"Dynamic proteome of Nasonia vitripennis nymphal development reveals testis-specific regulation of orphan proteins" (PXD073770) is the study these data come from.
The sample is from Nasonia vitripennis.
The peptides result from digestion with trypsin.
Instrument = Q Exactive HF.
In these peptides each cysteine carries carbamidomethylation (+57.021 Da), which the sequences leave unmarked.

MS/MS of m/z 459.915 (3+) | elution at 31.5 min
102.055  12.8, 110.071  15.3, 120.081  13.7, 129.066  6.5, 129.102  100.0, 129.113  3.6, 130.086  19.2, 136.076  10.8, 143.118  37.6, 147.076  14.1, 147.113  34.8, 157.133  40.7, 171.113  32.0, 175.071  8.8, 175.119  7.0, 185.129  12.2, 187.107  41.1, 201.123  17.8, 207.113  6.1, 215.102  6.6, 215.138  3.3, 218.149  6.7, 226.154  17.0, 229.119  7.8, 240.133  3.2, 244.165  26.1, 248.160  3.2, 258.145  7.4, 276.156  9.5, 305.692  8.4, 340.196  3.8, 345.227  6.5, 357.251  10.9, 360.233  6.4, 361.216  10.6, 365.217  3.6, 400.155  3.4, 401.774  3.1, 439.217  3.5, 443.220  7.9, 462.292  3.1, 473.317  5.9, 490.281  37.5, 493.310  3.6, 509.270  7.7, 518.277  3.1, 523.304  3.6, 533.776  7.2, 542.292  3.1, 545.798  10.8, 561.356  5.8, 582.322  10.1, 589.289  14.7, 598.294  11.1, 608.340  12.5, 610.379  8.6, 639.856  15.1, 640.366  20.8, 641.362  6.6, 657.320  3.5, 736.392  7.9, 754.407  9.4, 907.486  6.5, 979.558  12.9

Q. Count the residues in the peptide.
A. It has 12 residues.

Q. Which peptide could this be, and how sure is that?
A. DVKQADLDKFAK (high)

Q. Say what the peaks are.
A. 129.102 y1-18, 187.107 a2, 147.113 y1, 130.086 y1-17, 201.123 y2-17, 120.081 imm(F), 608.340 y5, 361.216 y6^2, 582.322 y10^2, 443.220 b8^2, 509.270 y9-18^2, 218.149 y2, 215.102 b2, 907.486 y8, 493.310 y4, 365.217 y3, 657.320 b6, 542.292 b5, 518.277 y9^2
Another precursor seems to contribute: VAVEPKNPADLPK/3 at m/z 459.93, with 171.113 b2, 244.165 y2, 357.251 y3, 640.366 y6, 754.407 y7, 979.558 y9